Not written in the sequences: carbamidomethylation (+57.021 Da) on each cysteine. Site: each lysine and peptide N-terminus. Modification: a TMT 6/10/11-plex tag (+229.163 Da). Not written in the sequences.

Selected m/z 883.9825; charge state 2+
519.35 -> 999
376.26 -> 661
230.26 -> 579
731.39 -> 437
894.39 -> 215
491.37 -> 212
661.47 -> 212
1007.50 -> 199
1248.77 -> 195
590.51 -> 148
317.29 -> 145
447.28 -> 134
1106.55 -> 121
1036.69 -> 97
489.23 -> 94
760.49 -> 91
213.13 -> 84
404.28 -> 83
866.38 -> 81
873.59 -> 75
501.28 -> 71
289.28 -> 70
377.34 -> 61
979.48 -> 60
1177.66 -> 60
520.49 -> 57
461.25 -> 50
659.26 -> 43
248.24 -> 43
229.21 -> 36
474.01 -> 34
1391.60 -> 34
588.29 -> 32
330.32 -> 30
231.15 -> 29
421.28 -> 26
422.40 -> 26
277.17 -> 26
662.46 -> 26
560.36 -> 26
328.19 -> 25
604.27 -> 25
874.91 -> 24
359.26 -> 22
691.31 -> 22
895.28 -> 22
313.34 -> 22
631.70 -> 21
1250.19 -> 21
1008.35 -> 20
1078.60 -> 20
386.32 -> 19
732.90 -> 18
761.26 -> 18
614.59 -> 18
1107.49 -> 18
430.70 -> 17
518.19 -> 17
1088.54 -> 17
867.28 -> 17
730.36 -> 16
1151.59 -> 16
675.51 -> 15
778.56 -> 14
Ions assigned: 590.51 = y3, 661.47 = y4, 760.49 = y5, 873.59 = y6, 1036.69 = y7, 1248.77 = y9, 317.29 = b1, 404.28 = b2, 519.35 = b3, 731.39 = b5, 894.39 = b6, 1007.50 = b7, 1106.55 = b8, 1177.66 = b9, 1391.60 = b11, 359.26 = y1-NH3, 386.32 = b2-H2O, 501.28 = b3-H2O, 289.28 = a1, 588.29 = a4, 866.38 = a6, 979.48 = a7, 1078.60 = a8, 376.26 = a2 or y1, 491.37 = y2 or a3, 520.49 = b3+i, 662.46 = y4+i, 895.28 = b6+i, 1008.35 = b7+i, 1107.49 = b8+i
Best candidate: SSDPDYLVAVDK
Probability correct: 0.99
Intensity explained: 73%; Bond coverage: 9 of 11; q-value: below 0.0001; Order taken from the database: P4-D5, V10-D11

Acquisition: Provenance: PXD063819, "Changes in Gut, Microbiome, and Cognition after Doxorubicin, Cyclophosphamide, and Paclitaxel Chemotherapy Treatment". Species of origin: Mus musculus. For digestion, trypsin was used. Measured on Orbitrap Eclipse. Fragment m/z values are accurate only to about 0.5.